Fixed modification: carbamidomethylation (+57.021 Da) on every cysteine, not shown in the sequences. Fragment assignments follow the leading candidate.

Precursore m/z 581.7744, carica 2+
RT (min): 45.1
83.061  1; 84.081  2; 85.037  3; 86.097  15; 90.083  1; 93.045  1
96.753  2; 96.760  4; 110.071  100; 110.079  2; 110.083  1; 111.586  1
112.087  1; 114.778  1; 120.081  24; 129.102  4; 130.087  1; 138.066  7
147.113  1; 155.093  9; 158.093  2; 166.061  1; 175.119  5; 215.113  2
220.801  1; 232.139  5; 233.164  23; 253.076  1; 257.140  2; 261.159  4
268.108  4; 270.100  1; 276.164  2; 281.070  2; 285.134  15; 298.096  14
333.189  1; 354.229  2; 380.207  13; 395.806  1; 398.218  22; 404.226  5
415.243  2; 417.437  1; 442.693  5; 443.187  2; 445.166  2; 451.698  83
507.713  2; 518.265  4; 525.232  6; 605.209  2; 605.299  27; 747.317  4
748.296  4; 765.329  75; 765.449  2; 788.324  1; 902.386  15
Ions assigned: y_1 (175.12); y_2 (232.14); y_3 (333.19); y_4 (404.23); y_5 (518.27); y_6 (605.30); y_7 (765.33); y_8 (902.39); y_8 2+ (451.70); y_9 2+ (525.23); b_2 (261.16); b_3 (398.22); y_1-NH3 (158.09); y_2-NH3 (215.11); y_7-H2O (747.32); y_7-NH3 (748.30); y_8-H2O 2+ (442.69); y_8-NH3 2+ (443.19); b_3-H2O (380.21); a_2 (233.16); int FH-CO (257.14); int HC-CO (270.10); int FH (285.13); int HC (298.10); int FHC (445.17); immonium L/I (86.10); immonium H (110.07); immonium R-NH3 (112.09); immonium F (120.08)
Interpretation: LFHCSNATGR (99%)
Modified residues: only the fixed ones | Molecular formula: C48H75N17O15S | Share of listed intensity explained: 88% | Bonds covered: 9 of 9 | Protein match: HP domain-containing protein (TRIADDRAFT_54421, B3RRZ6) | Measured neutral mass: 1161.534 Da

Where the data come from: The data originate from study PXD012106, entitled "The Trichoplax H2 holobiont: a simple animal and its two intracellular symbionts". The origin of the sample is Trichoplax sp. H2. Conditions of this sample: material: whole animals. Peptides were generated by digestion with trypsin. Spectra from Q Exactive, fragmentation method HCD.